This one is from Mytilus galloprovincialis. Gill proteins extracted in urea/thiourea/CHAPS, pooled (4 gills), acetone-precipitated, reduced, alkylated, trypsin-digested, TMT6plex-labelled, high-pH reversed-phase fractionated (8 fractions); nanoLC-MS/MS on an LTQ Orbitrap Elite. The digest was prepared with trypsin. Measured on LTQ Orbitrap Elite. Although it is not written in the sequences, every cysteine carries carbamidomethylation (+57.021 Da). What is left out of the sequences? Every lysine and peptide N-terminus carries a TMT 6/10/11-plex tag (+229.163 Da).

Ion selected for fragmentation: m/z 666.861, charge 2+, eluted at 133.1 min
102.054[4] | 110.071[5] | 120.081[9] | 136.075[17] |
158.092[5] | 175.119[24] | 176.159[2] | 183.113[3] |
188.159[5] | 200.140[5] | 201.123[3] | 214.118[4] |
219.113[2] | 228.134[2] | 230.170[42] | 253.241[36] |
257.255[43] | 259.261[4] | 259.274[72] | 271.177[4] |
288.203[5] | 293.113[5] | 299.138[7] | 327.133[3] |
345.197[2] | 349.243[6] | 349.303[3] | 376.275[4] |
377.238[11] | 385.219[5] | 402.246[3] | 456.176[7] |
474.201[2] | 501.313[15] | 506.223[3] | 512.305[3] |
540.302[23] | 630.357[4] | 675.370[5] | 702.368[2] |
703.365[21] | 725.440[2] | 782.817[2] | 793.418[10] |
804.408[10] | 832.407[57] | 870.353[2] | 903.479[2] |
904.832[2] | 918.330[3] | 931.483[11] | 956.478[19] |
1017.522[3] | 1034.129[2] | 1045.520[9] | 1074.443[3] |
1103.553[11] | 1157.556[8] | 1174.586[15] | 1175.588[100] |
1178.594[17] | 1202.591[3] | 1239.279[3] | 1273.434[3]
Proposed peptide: FYYEVNIR
P(correct): 0.99
Modified residues: only the fixed ones
Elemental formula: C61[13C]4H94N13[15N]O16
Neutral mass: 1331.707 Da
Annotated peaks:
175.12  y1
288.20  y2
402.25  y3
501.31  y4
630.36  y5
793.42  y6
956.48  y7
377.24  b1
540.30  b2
703.37  b3
832.41  b4
931.48  b5
1045.52  b6
158.09  y1-NH3
271.18  y2-NH3
385.22  y3-NH3
349.24  a1
512.31  a2
675.37  a3
804.41  a4
903.48  a5
1017.52  a6
456.18  int(YYE)
506.22  int(YEVN)
102.05  imm. E
120.08  imm. F
136.08  imm. Y
230.17  whole tag